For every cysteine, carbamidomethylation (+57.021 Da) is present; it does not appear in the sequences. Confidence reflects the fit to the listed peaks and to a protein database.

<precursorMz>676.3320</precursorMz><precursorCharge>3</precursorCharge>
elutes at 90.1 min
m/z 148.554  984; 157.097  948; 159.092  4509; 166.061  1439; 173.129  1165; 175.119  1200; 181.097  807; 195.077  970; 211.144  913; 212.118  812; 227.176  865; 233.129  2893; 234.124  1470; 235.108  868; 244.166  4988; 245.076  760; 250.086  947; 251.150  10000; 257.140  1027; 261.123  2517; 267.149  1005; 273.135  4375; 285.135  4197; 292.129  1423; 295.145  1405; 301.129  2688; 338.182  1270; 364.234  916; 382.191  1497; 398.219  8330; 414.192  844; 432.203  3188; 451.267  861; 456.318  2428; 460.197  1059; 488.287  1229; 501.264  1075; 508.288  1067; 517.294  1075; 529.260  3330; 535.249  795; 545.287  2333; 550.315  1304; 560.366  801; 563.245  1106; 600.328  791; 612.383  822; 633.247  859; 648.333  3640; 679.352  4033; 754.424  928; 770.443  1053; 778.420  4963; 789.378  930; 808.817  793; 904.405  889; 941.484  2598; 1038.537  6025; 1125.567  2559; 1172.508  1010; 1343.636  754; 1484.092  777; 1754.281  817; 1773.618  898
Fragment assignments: 175.119 (y1 +R); 338.182 (y2 +Y); 451.267 (y3 +L); 679.352 (y5 +NN); 778.420 (y6 +V); 941.484 (y7 +Y); 1038.537 (y8 +P); 1125.567 (y9 +S); 301.129 (b2 +NW); 633.247 (b5 +MNS); 273.135 (a2); 159.092 (immonium W)
Suggested sequence: NWMNSIGVSPYVNNLYR
Certainty: 99%
Elemental formula: C91H135N25O26S
Error: +0.5 ppm
Share of listed intensity explained: 29%
Bonds covered: 10 of 16
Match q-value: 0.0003
Observed mass: 2025.974 Da
Residues the ladder does not order: N1-W2, M3-S5, I6-V8

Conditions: Protein cleavage by trypsin. The spectra were recorded on Q Exactive.